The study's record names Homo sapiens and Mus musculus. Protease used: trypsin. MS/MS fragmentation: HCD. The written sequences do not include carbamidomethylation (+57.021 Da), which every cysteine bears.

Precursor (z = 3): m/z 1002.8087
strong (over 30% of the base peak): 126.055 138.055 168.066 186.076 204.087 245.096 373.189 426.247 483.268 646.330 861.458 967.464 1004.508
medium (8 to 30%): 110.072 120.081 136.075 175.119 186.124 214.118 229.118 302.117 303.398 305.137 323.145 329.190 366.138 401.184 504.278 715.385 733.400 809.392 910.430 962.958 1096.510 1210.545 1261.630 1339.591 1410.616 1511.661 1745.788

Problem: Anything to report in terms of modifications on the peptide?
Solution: Yes. To be listed: oxidation on M10.

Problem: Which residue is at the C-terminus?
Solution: Arginine (R).

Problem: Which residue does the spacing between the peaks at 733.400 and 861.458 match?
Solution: A residue mass of 128.059, that of glutamine (Q), matches the observed gap of 128.058.

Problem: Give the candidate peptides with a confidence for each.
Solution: GQHPLSIQPM(ox)GVSFTAENEGTYYGPPGR
Posterior probability: 0.99

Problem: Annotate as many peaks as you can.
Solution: imm H = 110.072; imm F = 120.081; imm Y = 136.075; y(1) = 175.119; PM(ox) internal = 245.096; PM(ox)G internal = 302.117; b(3)-H2O = 305.137; b(3) = 323.145; y(3) = 329.190; PM(ox)GV internal = 401.184; y(4) = 426.247; y(5) = 483.268; y(6) = 646.330; b(7)-H2O = 715.385; b(7) = 733.400; y(7) = 809.392; b(8) = 861.458; y(8) = 910.430; y(9) = 967.464; y(10) = 1096.510; y(11) = 1210.545; b(12) = 1261.630; y(12) = 1339.591; y(13) = 1410.616; y(14) = 1511.661; y(16) = 1745.788